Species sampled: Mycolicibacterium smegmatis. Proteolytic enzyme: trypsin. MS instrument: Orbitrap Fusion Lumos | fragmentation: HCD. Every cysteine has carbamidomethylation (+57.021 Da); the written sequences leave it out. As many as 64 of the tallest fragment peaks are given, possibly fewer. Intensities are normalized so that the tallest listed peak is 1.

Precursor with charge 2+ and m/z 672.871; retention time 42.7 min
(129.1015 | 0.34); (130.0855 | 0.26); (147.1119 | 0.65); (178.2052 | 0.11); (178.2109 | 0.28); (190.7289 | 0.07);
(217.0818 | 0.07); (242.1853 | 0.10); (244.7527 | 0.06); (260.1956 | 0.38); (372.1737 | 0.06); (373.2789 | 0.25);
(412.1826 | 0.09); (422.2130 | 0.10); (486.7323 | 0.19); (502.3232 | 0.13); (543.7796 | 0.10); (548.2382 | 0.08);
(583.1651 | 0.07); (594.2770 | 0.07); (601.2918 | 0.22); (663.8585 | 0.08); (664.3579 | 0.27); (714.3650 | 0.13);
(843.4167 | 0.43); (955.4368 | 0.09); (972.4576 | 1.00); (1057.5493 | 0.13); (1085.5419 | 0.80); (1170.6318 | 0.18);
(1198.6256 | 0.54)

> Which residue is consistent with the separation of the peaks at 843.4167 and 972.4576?
The two peaks differ by 129.0409; this matches glutamate (E), residue mass 129.0426.

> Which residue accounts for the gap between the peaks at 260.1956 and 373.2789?
For a gap of 113.0833, the match is leucine or isoleucine (L/I), with residue mass 113.0841.

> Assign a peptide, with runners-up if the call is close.
RSVEELEELLK
Confidence: high
Could also be: none in contention

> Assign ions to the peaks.
972.4576,b8
1085.5419,b9
147.1119,y1
1198.6256,b10
843.4167,b7
260.1956,y2
129.1015,y1-H2O
664.3579,p-NH3^2
130.0855,y1-NH3
373.2789,y3
601.2918,b5
486.7323,b8^2
1170.6318,a10
1057.5493,a9
502.3232,y4
422.2130,b7^2
242.1853,y2-H2O
955.4368,b8-NH3
663.8585,p-H2O^2
372.1737,int EEL

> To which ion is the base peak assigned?
For m/z 972.4576, the assignment is b8: the first 8 residues (RSVEELEE), charge 1+.